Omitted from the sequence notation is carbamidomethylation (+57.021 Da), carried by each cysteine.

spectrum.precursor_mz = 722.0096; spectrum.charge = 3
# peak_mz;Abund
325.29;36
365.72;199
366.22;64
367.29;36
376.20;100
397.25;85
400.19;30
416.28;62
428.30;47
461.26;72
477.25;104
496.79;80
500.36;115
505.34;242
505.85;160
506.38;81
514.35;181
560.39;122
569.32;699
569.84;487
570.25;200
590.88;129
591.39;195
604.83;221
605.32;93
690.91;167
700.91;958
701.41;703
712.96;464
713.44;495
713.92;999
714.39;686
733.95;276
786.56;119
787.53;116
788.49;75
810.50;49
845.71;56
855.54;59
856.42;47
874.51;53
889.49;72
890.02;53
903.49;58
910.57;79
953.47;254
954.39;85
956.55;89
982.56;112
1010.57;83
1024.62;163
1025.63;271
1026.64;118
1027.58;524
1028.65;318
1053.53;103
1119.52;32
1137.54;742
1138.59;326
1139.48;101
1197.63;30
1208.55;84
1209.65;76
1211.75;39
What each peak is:
| m/z | ion |
|---|---|
| 953.47 | y7 |
| 477.25 | y7(2+) |
| 1137.54 | y9 |
| 569.32 | y9(2+) |
| 1208.55 | y10 |
| 604.83 | y10(2+) |
| 366.22 | b3 |
| 855.54 | b7 |
| 428.30 | b7(2+) |
| 956.55 | b8 |
| 1027.58 | b9 |
| 514.35 | b9(2+) |
| 1211.75 | b11 |
| 1119.52 | y9-18 |
| 560.39 | y9-18(2+) |
| 505.34 | b9-18(2+) |
| 954.39 | y7+i |
| 1028.65 | b9+i |
| 1138.59 | y9+i |
| 1209.65 | y10+i |
Peptide candidates:
#1 K(carb)GHYLNVTAPSPEEMYER 0.25
#2 other 0.75
Precursor neutral mass: 2163.007 Da

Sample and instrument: Source species: Acidithiobacillus caldus. Recorded for this sample: material: planktonic cells. The sample was digested using trypsin. The peptides were measured on LTQ Orbitrap Elite. Expect fragment mass errors of up to 0.5 m/z.